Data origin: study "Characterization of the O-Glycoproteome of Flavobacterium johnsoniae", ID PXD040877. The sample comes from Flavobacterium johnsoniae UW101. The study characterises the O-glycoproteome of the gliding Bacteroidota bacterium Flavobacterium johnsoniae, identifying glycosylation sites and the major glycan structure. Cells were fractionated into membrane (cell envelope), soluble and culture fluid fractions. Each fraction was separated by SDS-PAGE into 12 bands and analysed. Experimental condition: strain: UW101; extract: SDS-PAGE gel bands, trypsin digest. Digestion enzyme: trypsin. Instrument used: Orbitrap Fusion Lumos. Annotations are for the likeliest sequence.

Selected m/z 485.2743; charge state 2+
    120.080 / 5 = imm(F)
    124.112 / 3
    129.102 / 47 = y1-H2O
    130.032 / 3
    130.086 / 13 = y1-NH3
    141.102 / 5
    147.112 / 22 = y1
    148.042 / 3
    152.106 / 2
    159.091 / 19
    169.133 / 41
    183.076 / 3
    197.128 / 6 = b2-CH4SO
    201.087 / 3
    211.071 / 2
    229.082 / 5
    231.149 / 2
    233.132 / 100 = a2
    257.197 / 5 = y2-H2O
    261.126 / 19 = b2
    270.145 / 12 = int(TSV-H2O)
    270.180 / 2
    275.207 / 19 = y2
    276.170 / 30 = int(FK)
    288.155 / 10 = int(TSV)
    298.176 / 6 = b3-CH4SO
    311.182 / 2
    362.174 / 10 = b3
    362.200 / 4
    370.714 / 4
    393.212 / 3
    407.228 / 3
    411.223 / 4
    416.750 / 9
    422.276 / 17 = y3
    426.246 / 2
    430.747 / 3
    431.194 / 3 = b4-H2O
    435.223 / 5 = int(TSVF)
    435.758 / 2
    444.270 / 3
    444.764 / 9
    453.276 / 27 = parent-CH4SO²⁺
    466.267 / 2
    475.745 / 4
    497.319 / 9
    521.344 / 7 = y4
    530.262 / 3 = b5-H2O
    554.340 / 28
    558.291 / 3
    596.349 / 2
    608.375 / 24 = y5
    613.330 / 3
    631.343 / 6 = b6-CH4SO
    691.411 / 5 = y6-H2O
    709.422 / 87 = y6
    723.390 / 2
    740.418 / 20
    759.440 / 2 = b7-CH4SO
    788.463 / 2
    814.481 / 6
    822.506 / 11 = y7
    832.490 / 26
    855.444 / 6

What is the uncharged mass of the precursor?
Neutral mass: 968.534 Da; formula: (m/z − 1.00728) × 2.

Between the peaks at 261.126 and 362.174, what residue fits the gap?
Here the gap is 101.048, a match for threonine (T) with its residue mass of 101.048.

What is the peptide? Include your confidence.
M(+15.99)ITSVFKK (secure)

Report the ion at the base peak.
The m/z 233.132 peak is a2, meaning the first 2 residues (MI), charge 1+, minus CO.